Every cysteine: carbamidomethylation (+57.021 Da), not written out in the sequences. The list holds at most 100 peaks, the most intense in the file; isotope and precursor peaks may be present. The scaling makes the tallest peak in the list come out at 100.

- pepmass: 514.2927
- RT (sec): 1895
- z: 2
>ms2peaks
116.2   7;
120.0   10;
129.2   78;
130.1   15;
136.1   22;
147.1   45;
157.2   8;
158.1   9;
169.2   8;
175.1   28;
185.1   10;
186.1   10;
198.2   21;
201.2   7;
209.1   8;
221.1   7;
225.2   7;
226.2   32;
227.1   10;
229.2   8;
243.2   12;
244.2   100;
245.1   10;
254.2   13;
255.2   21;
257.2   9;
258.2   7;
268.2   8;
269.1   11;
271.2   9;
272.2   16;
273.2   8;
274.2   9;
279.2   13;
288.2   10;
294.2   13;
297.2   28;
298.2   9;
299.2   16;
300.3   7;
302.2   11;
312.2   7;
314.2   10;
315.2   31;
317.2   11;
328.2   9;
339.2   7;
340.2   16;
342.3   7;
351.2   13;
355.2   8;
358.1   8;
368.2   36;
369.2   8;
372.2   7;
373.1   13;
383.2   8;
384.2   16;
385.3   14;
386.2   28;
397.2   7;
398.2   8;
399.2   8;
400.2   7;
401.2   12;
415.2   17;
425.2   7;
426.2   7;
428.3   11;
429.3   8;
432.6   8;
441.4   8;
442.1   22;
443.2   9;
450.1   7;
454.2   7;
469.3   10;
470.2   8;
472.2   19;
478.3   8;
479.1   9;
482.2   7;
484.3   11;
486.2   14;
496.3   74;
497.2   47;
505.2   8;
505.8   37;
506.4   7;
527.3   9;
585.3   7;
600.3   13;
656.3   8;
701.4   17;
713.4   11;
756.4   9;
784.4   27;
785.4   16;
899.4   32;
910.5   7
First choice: KNEEVIAPK, 0.99
Chemical formula: C45H78N12O15; Calculated monoisotopic mass: 1026.5710 Da; Error: -0.1 ppm; Intensity explained: 31%; Bond coverage: 8 of 8; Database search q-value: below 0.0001; Neutral mass: 1026.571 Da; Order taken from the database: none
Assignments: y1-18 (129.2); y1 (147.1); b2-18 (225.2); y2-18 or b2-17 (226.2); b2 (243.2); y2 (244.2); y3-18 (297.2); y3 (315.2); b3-17 (355.2); b3 (372.2); y4 (428.3); y5 (527.3); b5 (600.3); y6 (656.3); b6 (713.4); b7 (784.4); y7 (785.4); y8 (899.4)

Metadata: Species: Salmonella phage SPN3US. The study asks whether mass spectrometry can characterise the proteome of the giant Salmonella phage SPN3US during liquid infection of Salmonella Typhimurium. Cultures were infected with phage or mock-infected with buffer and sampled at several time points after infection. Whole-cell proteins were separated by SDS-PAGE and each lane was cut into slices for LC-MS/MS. The sample: material: cells; medium: M9CA medium with glucose. Digestion of the proteins employed trypsin. Instrument: Orbitrap Fusion Lumos. Fragment m/z values are accurate only to about 0.5.